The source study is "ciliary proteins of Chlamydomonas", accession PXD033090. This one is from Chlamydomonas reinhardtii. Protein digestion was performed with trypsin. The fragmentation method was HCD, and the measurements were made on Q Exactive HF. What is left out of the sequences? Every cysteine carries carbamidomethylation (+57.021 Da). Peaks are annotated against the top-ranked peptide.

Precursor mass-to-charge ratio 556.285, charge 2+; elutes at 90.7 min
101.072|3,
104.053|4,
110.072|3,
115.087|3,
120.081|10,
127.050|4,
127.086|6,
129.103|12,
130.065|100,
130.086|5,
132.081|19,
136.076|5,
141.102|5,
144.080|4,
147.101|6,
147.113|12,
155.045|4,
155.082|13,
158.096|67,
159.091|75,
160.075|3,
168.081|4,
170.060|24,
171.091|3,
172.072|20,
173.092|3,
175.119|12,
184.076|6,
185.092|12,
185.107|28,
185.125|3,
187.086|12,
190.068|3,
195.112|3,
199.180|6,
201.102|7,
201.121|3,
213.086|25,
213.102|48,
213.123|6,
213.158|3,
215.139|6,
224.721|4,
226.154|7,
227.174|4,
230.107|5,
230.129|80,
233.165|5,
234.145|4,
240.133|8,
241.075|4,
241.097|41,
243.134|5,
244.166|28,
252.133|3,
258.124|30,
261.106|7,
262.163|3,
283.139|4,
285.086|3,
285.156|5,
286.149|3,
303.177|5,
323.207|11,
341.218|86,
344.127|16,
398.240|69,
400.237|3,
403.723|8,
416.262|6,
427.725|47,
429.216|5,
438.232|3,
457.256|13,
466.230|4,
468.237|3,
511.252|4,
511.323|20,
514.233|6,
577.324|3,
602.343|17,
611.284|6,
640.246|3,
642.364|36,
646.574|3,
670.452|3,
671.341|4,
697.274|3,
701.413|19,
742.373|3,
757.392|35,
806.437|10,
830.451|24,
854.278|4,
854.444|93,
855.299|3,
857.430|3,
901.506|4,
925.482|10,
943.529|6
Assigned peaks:
- y1, 147.113
- y2, 244.166
- y3, 341.218
- y4, 398.240
- y5, 511.323
- y6, 642.364
- y7, 757.392
- y8, 854.444
- y8(2+), 427.725
- y9, 925.482
- b2, 258.124
- y1-H2O, 129.103
- y1-NH3, 130.086
- y2-H2O, 226.154
- y3-H2O, 323.207
- a2, 230.129
- internal GP-CO, 127.086
- internal GP, 155.082
- internal PD-CO, 185.092
- internal PP, 195.112
- internal PD, 213.086
- internal GPP, 252.133
- internal PDM, 344.127
- internal PDMLG, 514.233
- internal PDMLGP, 611.284
- Imm-M, 104.053
- Imm-W, 159.091
First choice: WAPDMLGPPK, 0.99
Modified residues: none
Bonds covered: 9 of 9
Species: Chlamydomonas reinhardtii
Precursor neutral mass: 1110.555 Da